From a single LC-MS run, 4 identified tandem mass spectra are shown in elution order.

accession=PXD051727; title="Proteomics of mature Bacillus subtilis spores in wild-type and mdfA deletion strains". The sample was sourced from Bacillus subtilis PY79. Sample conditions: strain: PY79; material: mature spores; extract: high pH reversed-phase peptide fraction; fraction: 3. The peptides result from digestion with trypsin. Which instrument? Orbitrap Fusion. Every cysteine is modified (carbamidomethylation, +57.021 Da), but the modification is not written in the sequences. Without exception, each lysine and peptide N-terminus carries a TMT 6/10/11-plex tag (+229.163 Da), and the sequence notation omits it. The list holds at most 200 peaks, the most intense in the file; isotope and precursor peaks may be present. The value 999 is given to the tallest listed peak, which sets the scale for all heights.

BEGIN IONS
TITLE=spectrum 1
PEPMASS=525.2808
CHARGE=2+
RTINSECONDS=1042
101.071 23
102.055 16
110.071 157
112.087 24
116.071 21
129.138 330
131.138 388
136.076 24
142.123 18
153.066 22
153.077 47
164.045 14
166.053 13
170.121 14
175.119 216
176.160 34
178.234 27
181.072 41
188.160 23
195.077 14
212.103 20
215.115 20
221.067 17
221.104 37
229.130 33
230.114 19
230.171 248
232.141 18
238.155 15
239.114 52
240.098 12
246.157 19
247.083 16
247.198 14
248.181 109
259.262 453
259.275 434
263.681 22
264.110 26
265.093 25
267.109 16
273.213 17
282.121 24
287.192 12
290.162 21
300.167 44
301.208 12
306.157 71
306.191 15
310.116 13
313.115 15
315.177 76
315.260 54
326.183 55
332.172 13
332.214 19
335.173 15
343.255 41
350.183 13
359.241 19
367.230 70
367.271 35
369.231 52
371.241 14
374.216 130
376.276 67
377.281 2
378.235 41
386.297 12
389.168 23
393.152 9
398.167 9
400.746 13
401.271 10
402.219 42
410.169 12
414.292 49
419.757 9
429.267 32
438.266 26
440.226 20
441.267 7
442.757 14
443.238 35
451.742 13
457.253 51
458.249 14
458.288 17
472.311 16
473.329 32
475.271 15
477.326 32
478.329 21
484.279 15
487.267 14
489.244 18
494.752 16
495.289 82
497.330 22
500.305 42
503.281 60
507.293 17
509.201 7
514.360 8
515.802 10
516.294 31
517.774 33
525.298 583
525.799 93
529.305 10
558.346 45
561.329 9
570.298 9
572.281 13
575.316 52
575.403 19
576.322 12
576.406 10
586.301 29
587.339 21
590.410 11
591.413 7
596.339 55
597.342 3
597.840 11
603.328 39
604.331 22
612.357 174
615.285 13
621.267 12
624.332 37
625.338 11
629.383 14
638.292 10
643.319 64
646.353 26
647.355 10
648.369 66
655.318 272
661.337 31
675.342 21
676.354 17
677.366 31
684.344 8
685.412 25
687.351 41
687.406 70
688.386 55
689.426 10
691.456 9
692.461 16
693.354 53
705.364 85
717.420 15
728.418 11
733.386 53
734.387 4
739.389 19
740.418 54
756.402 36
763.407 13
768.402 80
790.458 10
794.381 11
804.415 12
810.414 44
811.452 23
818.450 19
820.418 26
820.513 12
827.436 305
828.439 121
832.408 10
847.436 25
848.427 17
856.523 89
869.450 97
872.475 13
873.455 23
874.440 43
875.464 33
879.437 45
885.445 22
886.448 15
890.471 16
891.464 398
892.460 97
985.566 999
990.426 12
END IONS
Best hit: LAM[Oxidation]DQAR
Conf.: 90%
Chemical formula: C40[13C]4H77N12[15N]O14S | Cleavages seen: 6 of 6 | Source protein: DNA polymerase III subunit delta (holA, P54459) | Protein positions: 291-297
Fragment matches: 175.12 -> y1; 246.16 -> y2; 374.22 -> y3; 489.24 -> y4; 343.26 -> b1; 414.29 -> b2; 561.33 -> b3; 676.35 -> b4; 804.42 -> b5; 229.13 -> y2-NH3; 572.28 -> y5-CH4SO; 643.32 -> y6-CH4SO; 497.33 -> b3-CH4SO; 612.36 -> b4-CH4SO; 740.42 -> b5-CH4SO; 811.45 -> b6-CH4SO; 315.26 -> a1; 386.30 -> a2; 101.07 -> immonium Q; 112.09 -> immonium R-NH3; 230.17 -> cleaved tag; 129.14 -> reporter; 131.14 -> reporter

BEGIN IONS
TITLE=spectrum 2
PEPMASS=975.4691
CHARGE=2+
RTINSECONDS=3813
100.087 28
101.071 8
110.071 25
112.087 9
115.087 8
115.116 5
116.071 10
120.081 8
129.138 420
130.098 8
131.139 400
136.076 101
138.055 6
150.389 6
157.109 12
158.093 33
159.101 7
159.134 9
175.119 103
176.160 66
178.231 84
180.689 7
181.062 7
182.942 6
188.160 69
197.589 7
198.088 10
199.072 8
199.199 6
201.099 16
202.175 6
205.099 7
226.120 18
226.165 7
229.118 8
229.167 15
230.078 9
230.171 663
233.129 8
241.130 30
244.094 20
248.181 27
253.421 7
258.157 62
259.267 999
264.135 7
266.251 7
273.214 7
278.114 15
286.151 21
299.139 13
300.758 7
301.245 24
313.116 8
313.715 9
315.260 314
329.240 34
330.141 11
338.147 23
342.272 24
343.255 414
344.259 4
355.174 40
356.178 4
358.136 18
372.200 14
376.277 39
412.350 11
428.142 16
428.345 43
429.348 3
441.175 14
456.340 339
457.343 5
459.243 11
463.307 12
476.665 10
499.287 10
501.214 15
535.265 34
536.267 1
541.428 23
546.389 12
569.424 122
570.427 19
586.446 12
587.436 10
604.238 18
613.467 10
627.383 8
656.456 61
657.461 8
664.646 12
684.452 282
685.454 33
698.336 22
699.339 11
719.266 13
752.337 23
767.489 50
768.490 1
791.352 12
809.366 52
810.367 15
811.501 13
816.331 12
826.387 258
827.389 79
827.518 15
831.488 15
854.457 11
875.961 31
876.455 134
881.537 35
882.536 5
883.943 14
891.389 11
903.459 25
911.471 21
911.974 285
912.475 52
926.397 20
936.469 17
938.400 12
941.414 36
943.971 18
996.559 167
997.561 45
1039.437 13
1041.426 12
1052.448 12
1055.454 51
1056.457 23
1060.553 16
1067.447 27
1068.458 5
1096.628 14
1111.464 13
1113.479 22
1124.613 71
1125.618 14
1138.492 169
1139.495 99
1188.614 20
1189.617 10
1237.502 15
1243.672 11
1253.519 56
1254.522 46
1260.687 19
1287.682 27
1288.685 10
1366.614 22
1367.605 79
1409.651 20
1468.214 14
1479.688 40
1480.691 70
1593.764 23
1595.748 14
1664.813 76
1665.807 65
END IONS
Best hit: ILLDM[Oxidation]NDQYYNM[Oxidation]R
Conf.: 99%
Chemical formula: C81[13C]4H133N20[15N]O27S2 | Cleavages seen: 8 of 12 | Source protein: Peptidase T (pepT, P55179) | Protein positions: 313-325
Fragment matches: 175.12 -> y1; 343.26 -> b1; 456.34 -> b2; 569.42 -> b3; 684.45 -> b4; 831.49 -> b5; 1060.55 -> b7; 1188.61 -> b8; 157.11 -> y1-H2O; 158.09 -> y1-NH3; 258.16 -> y2-CH4SO; 372.20 -> y3-CH4SO; 535.27 -> y4-CH4SO; 826.39 -> y6-CH4SO; 941.41 -> y7-CH4SO; 1055.45 -> y8-CH4SO; 767.49 -> b5-CH4SO; 881.54 -> b6-CH4SO; 996.56 -> b7-CH4SO; 1124.61 -> b8-CH4SO; 1287.68 -> b9-CH4SO; 315.26 -> a1; 428.35 -> a2; 541.43 -> a3; 656.46 -> a4; 358.14 -> NDQ internal; 441.18 -> YYN internal; 101.07 -> immonium Q; 112.09 -> immonium R-NH3; 136.08 -> immonium Y; 230.17 -> cleaved tag; 129.14 -> reporter; 131.14 -> reporter; 344.26 -> b1 13C; 429.35 -> a2 13C; 457.34 -> b2 13C; 536.27 -> y4-CH4SO 13C; 570.43 -> b3 13C; 657.46 -> a4 13C; 685.45 -> b4 13C; 768.49 -> b5-CH4SO 13C; 827.39 -> y6-CH4SO 13C; 882.54 -> b6-CH4SO 13C; 997.56 -> b7-CH4SO 13C; 1056.46 -> y8-CH4SO 13C; 1125.62 -> b8-CH4SO 13C; 1189.62 -> b8 13C; 1288.69 -> b9-CH4SO 13C

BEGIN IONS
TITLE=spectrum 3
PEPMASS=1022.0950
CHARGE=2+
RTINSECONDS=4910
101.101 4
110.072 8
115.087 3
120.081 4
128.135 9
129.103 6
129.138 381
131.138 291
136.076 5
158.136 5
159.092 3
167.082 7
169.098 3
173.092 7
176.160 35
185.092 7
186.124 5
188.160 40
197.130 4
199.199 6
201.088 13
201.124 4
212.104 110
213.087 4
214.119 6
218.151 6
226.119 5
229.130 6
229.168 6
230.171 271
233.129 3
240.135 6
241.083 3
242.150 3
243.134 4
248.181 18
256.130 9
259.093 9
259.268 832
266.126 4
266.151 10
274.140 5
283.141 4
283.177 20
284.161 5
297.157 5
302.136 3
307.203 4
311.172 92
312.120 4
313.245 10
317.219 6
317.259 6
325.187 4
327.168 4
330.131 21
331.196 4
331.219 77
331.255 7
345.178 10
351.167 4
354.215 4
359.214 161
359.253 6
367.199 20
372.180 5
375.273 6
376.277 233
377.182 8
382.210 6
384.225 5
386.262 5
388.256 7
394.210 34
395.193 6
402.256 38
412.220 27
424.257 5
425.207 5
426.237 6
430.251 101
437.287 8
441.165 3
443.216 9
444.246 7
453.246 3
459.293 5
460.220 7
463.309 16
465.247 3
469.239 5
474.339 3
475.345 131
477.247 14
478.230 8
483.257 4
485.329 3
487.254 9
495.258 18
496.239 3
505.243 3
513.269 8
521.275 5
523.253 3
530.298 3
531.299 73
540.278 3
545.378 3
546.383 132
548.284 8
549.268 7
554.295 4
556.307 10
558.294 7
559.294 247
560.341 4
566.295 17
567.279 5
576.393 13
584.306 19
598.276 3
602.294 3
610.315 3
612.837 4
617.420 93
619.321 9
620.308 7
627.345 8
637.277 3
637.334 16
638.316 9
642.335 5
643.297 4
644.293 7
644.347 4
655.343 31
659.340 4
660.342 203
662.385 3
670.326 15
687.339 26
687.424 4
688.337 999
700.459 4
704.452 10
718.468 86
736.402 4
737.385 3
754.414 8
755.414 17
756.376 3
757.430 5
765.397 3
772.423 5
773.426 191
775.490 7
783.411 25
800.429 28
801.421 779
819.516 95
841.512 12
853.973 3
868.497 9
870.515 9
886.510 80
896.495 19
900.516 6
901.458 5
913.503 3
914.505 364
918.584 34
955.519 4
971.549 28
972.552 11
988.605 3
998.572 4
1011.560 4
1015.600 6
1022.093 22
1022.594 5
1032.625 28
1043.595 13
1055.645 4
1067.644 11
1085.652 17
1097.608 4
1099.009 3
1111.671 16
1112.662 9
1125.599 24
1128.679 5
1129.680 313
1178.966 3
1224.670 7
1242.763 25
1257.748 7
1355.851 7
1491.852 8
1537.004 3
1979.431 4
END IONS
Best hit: EAEELIPNVTTAAVK
Conf.: 99%
Chemical formula: C85[13C]8H157N19[15N]2O29 | Cleavages seen: 14 of 14 | Source protein: D-aminopeptidase (dppA, P26902) | Protein positions: 160-174
Fragment matches: 376.28 -> y1; 475.35 -> y2; 546.38 -> y3; 617.42 -> y4; 718.47 -> y5; 819.52 -> y6; 918.58 -> y7; 1032.63 -> y8; 1129.68 -> y9; 1242.76 -> y10; 1355.85 -> y11; 359.21 -> b1; 430.25 -> b2; 559.29 -> b3; 688.34 -> b4; 801.42 -> b5; 914.51 -> b6; 1011.56 -> b7; 1125.60 -> b8; 1224.67 -> b9; 359.25 -> y1-NH3; 700.46 -> y5-H2O; 1015.60 -> y8-NH3; 1111.67 -> y9-H2O; 670.33 -> b4-H2O; 783.41 -> b5-H2O; 896.50 -> b6-H2O; 331.22 -> a1; 402.26 -> a2; 531.30 -> a3; 660.34 -> a4; 773.43 -> a5; 886.51 -> a6; 1097.61 -> a8; 1022.09 -> prec++; 173.09 -> TA internal; 186.12 -> NV-CO internal; 201.09 -> AE internal; 201.12 -> VT internal; 212.10 -> PN internal; 214.12 -> NV internal; 241.08 -> EE-H2O internal; 242.15 -> AAV internal; 243.13 -> EL internal; 256.13 -> TTA-H2O internal; 259.09 -> EE internal; 274.14 -> TTA internal; 311.17 -> PNV internal; 312.12 -> AEE-H2O internal; 325.19 -> IPN internal; 330.13 -> AEE internal; 345.18 -> TTAA internal; 372.18 -> EEL internal; 412.22 -> PNVT internal; 424.26 -> IPNV internal; 443.22 -> AEEL internal; 513.27 -> PNVTT internal; 584.31 -> PNVTTA internal; 230.17 -> cleaved tag; 128.14 -> reporter; 129.14 -> reporter; 131.14 -> reporter; 1022.59 -> prec++ 13C

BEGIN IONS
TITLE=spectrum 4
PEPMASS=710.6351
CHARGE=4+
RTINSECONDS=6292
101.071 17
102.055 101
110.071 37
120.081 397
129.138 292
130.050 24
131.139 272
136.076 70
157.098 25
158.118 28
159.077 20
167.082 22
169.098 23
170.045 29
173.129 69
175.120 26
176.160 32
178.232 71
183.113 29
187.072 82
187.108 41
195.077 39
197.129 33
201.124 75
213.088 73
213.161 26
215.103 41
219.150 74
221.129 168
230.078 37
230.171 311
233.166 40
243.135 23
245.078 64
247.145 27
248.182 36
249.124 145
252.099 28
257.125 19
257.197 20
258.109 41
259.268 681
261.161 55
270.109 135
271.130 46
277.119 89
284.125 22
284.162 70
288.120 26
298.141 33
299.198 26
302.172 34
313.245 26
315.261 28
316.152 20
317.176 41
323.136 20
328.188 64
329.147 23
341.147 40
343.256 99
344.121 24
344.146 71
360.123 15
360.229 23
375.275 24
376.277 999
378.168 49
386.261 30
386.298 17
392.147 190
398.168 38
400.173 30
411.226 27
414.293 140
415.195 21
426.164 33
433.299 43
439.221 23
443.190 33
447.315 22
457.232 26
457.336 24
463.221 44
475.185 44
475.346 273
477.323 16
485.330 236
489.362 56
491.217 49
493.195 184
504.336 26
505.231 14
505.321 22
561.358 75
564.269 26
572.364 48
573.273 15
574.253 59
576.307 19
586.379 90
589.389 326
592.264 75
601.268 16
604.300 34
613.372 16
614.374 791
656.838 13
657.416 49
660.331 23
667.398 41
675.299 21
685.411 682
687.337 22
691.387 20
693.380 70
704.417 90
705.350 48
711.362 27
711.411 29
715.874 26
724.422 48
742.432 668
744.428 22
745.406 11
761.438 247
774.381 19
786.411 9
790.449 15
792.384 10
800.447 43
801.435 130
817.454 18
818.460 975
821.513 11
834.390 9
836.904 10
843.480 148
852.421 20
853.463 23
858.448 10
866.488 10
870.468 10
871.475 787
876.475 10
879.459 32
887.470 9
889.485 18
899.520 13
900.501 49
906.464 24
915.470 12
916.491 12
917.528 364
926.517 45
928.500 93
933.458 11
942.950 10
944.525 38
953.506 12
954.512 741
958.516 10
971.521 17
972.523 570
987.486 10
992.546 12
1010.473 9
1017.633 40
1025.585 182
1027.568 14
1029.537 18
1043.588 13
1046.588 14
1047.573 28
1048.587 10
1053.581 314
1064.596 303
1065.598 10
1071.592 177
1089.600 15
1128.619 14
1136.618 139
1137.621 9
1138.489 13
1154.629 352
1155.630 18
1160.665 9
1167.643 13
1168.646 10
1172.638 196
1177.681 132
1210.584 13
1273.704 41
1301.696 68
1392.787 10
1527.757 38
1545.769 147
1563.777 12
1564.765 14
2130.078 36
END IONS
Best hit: LAAEAGETVTFEDVLFVGGDNVK
Conf.: 99%
Chemical formula: C122[13C]8H205N27[15N]2O41 | Cleavages seen: 20 of 22 | Source protein: Large ribosomal subunit protein bL21 (rplU, P26908) | Protein positions: 25-47
Fragment matches: 376.28 -> y1; 475.35 -> y2; 589.39 -> y3; 704.42 -> y4; 761.44 -> y5; 818.46 -> y6; 917.53 -> y7; 1064.60 -> y8; 1177.68 -> y9; 343.26 -> b1; 414.29 -> b2; 485.33 -> b3; 614.37 -> b4; 685.41 -> b5; 742.43 -> b6; 871.48 -> b7; 972.52 -> b8; 1071.59 -> b9; 1172.64 -> b10; 1563.78 -> b13; 572.36 -> y3-NH3; 800.45 -> y6-H2O; 801.44 -> y6-NH3; 899.52 -> y7-H2O; 900.50 -> y7-NH3; 1046.59 -> y8-H2O; 1047.57 -> y8-NH3; 1160.67 -> y9-NH3; 667.40 -> b5-H2O; 724.42 -> b6-H2O; 853.46 -> b7-H2O; 954.51 -> b8-H2O; 1053.58 -> b9-H2O; 1154.63 -> b10-H2O; 1301.70 -> b11-H2O; 1545.77 -> b13-H2O; 315.26 -> a1; 386.30 -> a2; 457.34 -> a3; 586.38 -> a4; 657.42 -> a5; 843.48 -> a7; 944.53 -> a8; 157.10 -> VG internal; 159.08 -> GE-CO internal; 173.13 -> TV-CO internal; 183.11 -> TV-H2O internal; 187.07 -> GE internal; 187.11 -> DV-CO internal; 201.12 -> TV internal; 213.16 -> VL internal; 215.10 -> DV internal; 219.15 -> FV-CO internal; 221.13 -> TF-CO internal; 230.08 -> DN internal; 233.17 -> LF-CO internal; 245.08 -> ED internal; 247.15 -> FV internal; 249.12 -> TF internal; 258.11 -> EAG internal; 261.16 -> LF internal; 270.11 -> GET-H2O internal; 277.12 -> FE internal; 284.16 -> TVT-H2O internal; 288.12 -> GET internal; 302.17 -> TVT internal; 328.19 -> DVL internal; 329.15 -> DNV internal; 344.12 -> GGDN internal; 344.15 -> EDV internal; 360.23 -> VLF internal; 378.17 -> TFE internal; 392.15 -> FED internal; 457.23 -> EDVL internal; 491.22 -> FEDV internal; 493.20 -> TFED internal; 102.06 -> immonium E; 120.08 -> immonium F; 230.17 -> cleaved tag; 129.14 -> reporter; 131.14 -> reporter; 1065.60 -> y8 13C; 1155.63 -> b10-H2O 13C